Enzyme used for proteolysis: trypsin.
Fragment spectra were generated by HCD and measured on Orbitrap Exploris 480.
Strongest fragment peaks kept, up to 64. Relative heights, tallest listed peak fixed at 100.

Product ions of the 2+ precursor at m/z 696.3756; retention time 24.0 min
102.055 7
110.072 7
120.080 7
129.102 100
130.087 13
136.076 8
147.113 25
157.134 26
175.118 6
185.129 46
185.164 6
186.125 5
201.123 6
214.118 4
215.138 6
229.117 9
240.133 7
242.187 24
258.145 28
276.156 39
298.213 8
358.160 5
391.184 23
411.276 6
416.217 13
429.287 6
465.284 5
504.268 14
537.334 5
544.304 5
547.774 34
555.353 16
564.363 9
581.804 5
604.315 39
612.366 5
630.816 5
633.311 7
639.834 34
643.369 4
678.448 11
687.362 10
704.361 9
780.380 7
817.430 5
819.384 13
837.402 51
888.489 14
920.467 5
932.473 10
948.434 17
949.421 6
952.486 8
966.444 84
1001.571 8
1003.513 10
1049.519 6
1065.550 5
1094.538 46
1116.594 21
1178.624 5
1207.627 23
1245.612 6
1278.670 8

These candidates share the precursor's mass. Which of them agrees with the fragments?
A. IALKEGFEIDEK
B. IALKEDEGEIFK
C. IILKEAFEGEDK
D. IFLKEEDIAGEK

Answer: A (IALKEGFEIDEK). Compare the matched b and y ions: 20 for A, 13 for B, 6 for C and 6 for D.

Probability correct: 0.99
Assignments: 147.113 = y1 +K; 276.156 = y2 +E; 391.184 = y3 +D; 504.268 = y4 +I; 633.311 = y5 +E; 780.380 = y6 +F; 837.402 = y7 +G; 966.444 = y8 +E; 1094.538 = y9 +K; 547.774 = y9^2; 1207.627 = y10 +L; 604.315 = y10^2; 1278.670 = y11 +A; 639.834 = y11^2; 185.129 = b2 +IA; 298.213 = b3 +L; 555.353 = b5 +KE; 888.489 = b8 +GFE; 1001.571 = b9 +I; 1116.594 = b10 +D; 129.102 = y1-H2O; 130.087 = y1-NH3; 258.145 = y2-H2O; 819.384 = y7-H2O; 948.434 = y8-H2O; 949.421 = y8-NH3; 157.134 = a2; 201.123 = int. ID-CO; 229.117 = int. ID; 242.187 = int. LK; 358.160 = int. EID; 102.055 = immonium E; 120.080 = immonium F